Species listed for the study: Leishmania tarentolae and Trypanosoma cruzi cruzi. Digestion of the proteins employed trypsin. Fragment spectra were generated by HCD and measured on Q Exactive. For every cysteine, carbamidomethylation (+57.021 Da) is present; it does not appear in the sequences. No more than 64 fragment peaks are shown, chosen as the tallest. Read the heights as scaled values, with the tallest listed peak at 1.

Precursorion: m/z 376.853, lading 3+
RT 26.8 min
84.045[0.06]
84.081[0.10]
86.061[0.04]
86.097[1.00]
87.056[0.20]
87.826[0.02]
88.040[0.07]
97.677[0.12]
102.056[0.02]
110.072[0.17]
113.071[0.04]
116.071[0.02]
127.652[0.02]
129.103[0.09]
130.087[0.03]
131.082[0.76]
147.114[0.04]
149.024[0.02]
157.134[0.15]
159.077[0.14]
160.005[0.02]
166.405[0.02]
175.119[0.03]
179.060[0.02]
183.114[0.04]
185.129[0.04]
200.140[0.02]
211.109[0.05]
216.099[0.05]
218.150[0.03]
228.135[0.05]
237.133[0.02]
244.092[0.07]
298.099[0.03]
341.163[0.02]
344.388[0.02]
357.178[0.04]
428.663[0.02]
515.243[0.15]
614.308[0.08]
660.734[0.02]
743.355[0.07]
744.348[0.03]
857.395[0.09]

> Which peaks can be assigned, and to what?
147.114 [y1+ +K] | 218.150 [y2+ +A] | 743.355 [y6+] | 857.395 [y7+ +N] | 159.077 [b2+ +SA] | 515.243 [b5+ +INE] | 614.308 [b6+ +V] | 129.103 [y1-H2O+] | 130.087 [y1-NH3+] | 200.140 [y2-H2O+] | 131.082 [a2+] | 157.134 [int(AI-CO)] | 185.129 [int(AI)] | 216.099 [int(NE-CO)] | 228.135 [int(IN)] | 237.133 [int(VH)] | 244.092 [int(NE)] | 298.099 [int(HC)] | 357.178 [int(INE)] | 84.045 [Imm-E-H2O] | 84.081 [Imm-K-NH3] | 86.097 [Imm-L/I] | 87.056 [Imm-N] | 102.056 [Imm-E] | 110.072 [Imm-H]

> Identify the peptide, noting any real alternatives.
SAINEVHCAK, 99%

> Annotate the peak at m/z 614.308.
Peak at m/z 614.308, assigned b6+: the first 6 residues (SAINEV), charge 1+.

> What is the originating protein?
Uncharacterized protein (LtaPh_3665300, A0A640L1S8, Leishmania tarentolae), residues 75 to 84.

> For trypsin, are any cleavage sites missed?
No site was missed.